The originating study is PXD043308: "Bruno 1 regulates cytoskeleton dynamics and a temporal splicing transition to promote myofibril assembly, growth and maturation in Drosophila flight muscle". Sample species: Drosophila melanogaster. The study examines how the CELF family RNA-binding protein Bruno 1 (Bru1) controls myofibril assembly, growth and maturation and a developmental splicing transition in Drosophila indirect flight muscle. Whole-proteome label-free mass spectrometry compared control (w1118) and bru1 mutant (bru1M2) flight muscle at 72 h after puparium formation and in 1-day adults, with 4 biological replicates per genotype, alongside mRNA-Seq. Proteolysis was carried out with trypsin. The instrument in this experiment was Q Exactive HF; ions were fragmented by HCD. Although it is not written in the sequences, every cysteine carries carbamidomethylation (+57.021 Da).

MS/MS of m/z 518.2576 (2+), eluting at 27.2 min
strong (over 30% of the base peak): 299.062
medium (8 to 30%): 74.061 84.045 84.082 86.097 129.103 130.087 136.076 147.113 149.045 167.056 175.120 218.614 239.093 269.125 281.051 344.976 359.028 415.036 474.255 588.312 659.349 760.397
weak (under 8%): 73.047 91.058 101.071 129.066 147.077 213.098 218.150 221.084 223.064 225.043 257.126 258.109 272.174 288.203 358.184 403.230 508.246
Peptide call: SSTTANALDR - 99%
PTMs: none
Calculated mass: 1034.4993 Da
Share of listed intensity explained: 20%
Bond coverage: 5 of 9
Protein match: dual-specificity kinase (Doa, Q86B72)
Taxon: Drosophila melanogaster
Order not fixed by the main ion series: S1-T3, N6-A7, L8-D9
Matched peaks: y6 659.349 | y5 588.312 | y7 760.397 | y1 175.120 | immonium T 74.061 | immonium L/I 86.097 | a2 147.077 | b3-H2O 258.109 | y3 403.230